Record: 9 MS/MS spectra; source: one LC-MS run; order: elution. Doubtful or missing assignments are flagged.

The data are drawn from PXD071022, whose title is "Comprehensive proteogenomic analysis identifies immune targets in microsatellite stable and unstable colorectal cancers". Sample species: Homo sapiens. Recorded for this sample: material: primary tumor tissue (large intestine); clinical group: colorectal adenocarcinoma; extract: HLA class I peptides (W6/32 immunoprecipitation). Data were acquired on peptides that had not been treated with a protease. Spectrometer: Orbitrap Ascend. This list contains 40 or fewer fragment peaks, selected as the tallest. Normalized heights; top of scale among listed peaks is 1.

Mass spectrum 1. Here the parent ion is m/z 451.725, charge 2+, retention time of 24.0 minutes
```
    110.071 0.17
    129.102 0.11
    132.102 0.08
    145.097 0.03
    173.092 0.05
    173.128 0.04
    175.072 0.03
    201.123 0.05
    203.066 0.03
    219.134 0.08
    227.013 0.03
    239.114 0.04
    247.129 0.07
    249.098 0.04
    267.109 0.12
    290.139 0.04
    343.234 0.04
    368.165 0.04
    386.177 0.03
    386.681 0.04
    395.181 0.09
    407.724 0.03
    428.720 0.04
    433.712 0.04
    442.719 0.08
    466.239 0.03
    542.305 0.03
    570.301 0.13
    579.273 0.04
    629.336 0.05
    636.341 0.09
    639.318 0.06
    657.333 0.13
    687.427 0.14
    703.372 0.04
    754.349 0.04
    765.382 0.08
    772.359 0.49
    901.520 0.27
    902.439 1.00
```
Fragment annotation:
H immonium 110.071
y1 132.102
y2-H2O 201.123
y2 219.134
a2 239.114
b2-H2O 249.098
b2 267.109
b5-H2O++ 290.139
b7++ 386.177
precursor-H2O++ 442.719
b4 466.239
b5-H2O 579.273
y6 636.341
y7 765.382
precursor 902.439
Call: HEAKMSSL (very likely)

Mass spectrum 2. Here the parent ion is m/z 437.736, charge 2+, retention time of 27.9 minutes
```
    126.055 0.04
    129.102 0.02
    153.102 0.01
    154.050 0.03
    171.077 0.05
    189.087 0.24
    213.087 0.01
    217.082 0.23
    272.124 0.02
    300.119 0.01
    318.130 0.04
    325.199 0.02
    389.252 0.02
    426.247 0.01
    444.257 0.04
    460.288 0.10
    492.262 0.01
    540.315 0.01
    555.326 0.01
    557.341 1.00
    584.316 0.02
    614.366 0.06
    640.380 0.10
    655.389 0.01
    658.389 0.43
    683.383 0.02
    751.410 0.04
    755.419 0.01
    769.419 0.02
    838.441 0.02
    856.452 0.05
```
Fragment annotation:
a2 189.087
b2 217.082
b3-H2O 300.119
b3 318.130
internal PAR 325.199
y3 389.252
internal TPAR 426.247
y4 460.288
y5-NH3 540.315
y5 557.341
y6-H2O 640.380
y6 658.389
y7-H2O 769.419
Call: SETPARTL (near certain)

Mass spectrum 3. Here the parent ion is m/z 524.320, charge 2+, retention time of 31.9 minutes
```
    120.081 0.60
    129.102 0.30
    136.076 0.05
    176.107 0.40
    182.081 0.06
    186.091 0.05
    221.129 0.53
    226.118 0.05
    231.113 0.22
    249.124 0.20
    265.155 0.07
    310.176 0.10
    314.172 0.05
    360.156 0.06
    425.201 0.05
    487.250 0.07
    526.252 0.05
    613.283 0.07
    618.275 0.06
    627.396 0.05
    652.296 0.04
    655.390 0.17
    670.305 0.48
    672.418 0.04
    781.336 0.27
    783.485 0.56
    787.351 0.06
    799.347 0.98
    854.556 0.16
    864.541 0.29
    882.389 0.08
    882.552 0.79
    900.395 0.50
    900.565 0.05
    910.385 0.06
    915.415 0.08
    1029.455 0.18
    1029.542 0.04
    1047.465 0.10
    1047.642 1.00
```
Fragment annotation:
F immonium 120.081
y2 265.155
a6 627.396
b6 655.390
b7 783.485
a8 854.556
b8-H2O 864.541
b8 882.552
Call: KRPSSVKVF (very likely)
Likely interfering peptide: FTEGSTDKY (2+), giving y1 182.081, b2 249.124, y2 310.176, y3 425.201, y4 526.252, y5 613.283, y6 670.305, y7 799.347, y8 900.395

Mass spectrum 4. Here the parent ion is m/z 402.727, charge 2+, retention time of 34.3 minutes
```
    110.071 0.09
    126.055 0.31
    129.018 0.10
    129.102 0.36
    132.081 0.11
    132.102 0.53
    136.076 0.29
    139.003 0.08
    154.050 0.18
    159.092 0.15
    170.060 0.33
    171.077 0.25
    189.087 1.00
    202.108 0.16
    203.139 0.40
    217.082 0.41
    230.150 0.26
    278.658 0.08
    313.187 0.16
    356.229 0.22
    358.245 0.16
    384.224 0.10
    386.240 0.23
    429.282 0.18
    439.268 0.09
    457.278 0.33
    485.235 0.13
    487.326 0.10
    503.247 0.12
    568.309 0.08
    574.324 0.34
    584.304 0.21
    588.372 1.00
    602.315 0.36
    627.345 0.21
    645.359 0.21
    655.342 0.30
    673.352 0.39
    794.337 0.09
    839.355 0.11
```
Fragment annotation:
y1 132.102
a2 189.087
y2 203.139
b2 217.082
internal TK 230.150
internal KGVA 356.229
internal TKGV 386.240
b5-H2O 485.235
y5 487.326
b5 503.247
a6 574.324
b6-H2O 584.304
y6 588.372
b6 602.315
a7 645.359
b7-H2O 655.342
b7 673.352
Call: SETKGVAL (near certain)

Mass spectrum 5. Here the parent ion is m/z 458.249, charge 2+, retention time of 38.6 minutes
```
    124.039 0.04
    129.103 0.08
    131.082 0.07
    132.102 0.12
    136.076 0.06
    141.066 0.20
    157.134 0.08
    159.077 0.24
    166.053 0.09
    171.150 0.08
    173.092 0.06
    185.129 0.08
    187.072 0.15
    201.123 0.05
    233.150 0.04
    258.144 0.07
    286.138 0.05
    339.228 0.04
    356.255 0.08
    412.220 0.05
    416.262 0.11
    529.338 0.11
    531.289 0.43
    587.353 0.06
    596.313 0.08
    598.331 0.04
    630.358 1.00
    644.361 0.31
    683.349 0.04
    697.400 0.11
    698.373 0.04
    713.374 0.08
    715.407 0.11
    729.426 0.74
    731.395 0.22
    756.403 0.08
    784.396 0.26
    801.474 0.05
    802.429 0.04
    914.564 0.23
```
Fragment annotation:
y1 132.102
a2 159.077
y2-H2O 185.129
b2 187.072
a3 258.144
b3 286.138
y4 416.262
y5 531.289
y6 630.358
y7 729.426
a8 756.403
b8 784.396
Call: GEVVDRGAI (near certain)

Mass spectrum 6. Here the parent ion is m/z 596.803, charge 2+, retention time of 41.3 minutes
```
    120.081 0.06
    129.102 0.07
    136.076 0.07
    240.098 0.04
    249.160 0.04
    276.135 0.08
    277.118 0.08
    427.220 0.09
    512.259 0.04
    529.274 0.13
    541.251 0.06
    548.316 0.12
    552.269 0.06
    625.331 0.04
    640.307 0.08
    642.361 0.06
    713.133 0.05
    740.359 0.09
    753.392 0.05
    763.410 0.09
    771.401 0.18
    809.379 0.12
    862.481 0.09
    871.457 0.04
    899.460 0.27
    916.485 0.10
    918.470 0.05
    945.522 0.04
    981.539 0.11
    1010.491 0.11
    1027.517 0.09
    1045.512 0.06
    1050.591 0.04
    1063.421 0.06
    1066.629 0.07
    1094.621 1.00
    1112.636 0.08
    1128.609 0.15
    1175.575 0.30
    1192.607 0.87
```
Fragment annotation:
F immonium 120.081
y2-H2O 276.135
y2-NH3 277.118
b4 529.274
b5-NH3 625.331
b5 642.361
b6-H2O 753.392
b6 771.401
b7 899.460
b8-NH3 1010.491
b8 1027.517
Call: REKDIEQQF (near certain)

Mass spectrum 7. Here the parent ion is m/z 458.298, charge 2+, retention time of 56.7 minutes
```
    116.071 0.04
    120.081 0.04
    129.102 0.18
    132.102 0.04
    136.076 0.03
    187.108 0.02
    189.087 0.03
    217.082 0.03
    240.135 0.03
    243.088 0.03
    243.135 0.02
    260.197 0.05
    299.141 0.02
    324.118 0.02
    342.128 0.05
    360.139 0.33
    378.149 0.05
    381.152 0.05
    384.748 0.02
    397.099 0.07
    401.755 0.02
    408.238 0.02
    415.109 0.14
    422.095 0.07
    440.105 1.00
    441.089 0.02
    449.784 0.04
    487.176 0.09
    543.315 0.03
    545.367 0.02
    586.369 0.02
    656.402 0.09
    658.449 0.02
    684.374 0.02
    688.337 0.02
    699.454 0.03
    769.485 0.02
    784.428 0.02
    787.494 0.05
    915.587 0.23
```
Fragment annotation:
y1 132.102
b2-H2O 240.135
y2 260.197
precursor-NH3++ 449.784
b5 543.315
y5 545.367
b6 656.402
y6 658.449
y7-H2O 769.485
y7 787.494
precursor 915.587
Call: KEITALKL (very likely)

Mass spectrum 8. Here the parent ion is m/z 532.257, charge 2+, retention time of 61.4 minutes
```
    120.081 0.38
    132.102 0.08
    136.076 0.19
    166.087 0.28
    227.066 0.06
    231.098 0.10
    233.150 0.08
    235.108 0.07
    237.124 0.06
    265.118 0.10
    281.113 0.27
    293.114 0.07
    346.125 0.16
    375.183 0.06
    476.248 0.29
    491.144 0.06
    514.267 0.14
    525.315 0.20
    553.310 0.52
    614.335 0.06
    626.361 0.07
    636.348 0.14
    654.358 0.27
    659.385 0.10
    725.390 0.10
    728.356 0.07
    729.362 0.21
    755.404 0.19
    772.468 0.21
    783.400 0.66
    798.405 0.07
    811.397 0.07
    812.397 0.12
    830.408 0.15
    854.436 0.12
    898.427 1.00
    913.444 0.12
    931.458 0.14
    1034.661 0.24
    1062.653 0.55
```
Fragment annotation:
F immonium 120.081
y1 166.087
internal TE 231.098
y2 281.113
internal TED 346.125
a5 525.315
b5 553.310
a6 626.361
b6-H2O 636.348
b6 654.358
a7 755.404
b7 783.400
b8 898.427
Call: REGPITEDF (near certain)

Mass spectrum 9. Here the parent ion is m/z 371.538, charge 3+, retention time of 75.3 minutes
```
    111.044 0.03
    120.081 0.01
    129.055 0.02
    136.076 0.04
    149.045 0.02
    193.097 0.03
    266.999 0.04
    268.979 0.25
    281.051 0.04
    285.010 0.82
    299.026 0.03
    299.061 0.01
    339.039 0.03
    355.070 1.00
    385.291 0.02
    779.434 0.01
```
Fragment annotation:
F immonium 120.081
Y immonium 136.076
a2 193.097
y6 779.434
Call: GYIEDLKKF (toss-up)